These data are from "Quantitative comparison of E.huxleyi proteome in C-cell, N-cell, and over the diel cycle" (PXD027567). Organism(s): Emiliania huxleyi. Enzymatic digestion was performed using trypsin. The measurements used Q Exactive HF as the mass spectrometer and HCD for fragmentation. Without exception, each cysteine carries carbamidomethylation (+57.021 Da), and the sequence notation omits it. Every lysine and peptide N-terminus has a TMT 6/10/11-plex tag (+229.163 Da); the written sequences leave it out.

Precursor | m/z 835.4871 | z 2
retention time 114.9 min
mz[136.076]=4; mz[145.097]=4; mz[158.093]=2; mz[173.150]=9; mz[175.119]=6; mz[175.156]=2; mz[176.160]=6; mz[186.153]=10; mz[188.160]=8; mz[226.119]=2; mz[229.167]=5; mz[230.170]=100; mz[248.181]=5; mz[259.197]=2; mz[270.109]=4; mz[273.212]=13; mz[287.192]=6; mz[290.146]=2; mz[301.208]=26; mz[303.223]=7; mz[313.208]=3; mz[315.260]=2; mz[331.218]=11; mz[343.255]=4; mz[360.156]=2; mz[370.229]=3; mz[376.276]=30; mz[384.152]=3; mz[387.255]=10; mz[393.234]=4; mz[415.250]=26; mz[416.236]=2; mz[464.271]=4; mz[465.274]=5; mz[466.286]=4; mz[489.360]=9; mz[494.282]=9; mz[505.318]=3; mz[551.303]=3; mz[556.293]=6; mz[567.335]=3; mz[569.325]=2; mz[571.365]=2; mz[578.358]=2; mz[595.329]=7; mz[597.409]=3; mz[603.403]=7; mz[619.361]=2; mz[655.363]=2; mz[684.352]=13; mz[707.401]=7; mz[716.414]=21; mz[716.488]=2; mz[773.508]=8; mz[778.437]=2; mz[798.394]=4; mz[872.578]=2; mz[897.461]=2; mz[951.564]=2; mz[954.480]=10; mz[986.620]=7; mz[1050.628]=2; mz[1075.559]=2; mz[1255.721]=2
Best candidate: ANPGDNVGLNIK (prob. 0.99)
PTMs: only the fixed ones
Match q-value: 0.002
Neutral mass: 1668.960 Da
Peak assignments: cleaved tag at 230.170, PGD internal at 270.109, a1 at 273.212, b1 at 301.208, y1 at 376.276, NPGD internal at 384.152, a2 at 387.255, b2 at 415.250, y2 at 489.360, b4 at 569.325, y3 at 603.403, y10-H2O^2+ at 619.361, b5 at 684.352, y4 at 716.488, y5 at 773.508, b6 at 798.394, y6 at 872.578, b7 at 897.461, b8 at 954.480, y7 at 986.620, y10 at 1255.721